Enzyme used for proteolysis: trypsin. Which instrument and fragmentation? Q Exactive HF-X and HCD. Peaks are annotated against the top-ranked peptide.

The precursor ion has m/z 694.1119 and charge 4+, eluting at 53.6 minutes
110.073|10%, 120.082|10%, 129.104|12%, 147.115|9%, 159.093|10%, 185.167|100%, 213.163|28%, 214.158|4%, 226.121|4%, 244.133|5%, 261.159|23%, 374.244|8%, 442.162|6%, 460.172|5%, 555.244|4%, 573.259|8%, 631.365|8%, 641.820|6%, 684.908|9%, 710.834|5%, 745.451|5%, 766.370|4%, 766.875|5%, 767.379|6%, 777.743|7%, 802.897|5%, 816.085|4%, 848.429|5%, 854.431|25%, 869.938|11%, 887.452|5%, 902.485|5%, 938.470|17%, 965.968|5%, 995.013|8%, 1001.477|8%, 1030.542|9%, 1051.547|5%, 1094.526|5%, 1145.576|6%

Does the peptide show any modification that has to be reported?
Yes: deamidation on N4.

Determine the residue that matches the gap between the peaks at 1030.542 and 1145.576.
Taking the difference yields 115.034, in agreement with aspartate (D), residue mass 115.027.

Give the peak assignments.
y1+ +K (147.115), y2+ +N (261.159), y3+ +I (374.244), y5+ +AW (631.365), y8+ +GVD (902.485), y10+ +GA (1030.542), y11+ +D (1145.576), y12++ +H (641.820), y17++ (869.938), y18++ +H (938.470), y19++ +I (995.013), y20++ +L (1051.547), y23+++ +GTA (777.743), y24+++ +N[Deamidated] (816.085), y25+++ +D (854.431), y26+++ +V (887.452), b2+ +LV (213.163), y1-H2O+ (129.104), y2-NH3+ (244.133), a2+ (185.167), immonium H (110.073), immonium W (159.093)

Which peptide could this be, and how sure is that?
LVDN[Deamidated]GTALIHGITGQHDGAGVDAWINK (90%)

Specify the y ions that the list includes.
y1, y2, y3, y5, y8, y10, y11, y12, y17, y18, y19, y20, y23, y24, y25 and y26.

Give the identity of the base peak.
Ion: a2+. m/z: 185.167. Corresponds to the first 2 residues (LV), charge 1+, minus CO.

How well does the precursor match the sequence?
Using the theoretical m/z of 694.1031, one obtains an error of +12.7 ppm.